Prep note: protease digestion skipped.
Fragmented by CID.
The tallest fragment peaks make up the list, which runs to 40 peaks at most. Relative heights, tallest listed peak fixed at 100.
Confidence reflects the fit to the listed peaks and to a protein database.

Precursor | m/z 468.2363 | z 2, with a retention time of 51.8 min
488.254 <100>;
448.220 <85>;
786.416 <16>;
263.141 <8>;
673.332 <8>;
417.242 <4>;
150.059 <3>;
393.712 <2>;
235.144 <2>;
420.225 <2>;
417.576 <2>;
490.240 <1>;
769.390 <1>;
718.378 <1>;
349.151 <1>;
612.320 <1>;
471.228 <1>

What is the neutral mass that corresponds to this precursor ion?
Computed: 934.458 Da. Method: (m/z − 1.00728) × 2.

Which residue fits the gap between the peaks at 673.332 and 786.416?
Gap: 113.084 | Match: leucine or isoleucine (L/I) | Residue mass: 113.084

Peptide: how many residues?
Residue count: 8.

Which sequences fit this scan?
VYGQPQLM [99%]

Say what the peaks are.
y1	150.059
y4	488.254
b2	263.141
b4	448.220
b6	673.332
b7	786.416
y4-NH3	471.228
b7-NH3	769.390
a2	235.144
a4	420.225
internal-YGQ	349.151

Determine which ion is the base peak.
The peak at m/z 488.254 is assigned to y4, which represents the last 4 residues (PQLM), charge 1+.

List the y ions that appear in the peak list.
y1 and y4.

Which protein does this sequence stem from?
Clathrin heavy chain 1 (CLTC, Q00610), residues 1633 to 1640.

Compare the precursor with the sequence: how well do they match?
Compared with the calculated m/z (468.2364), the error amounts to -0.2 ppm.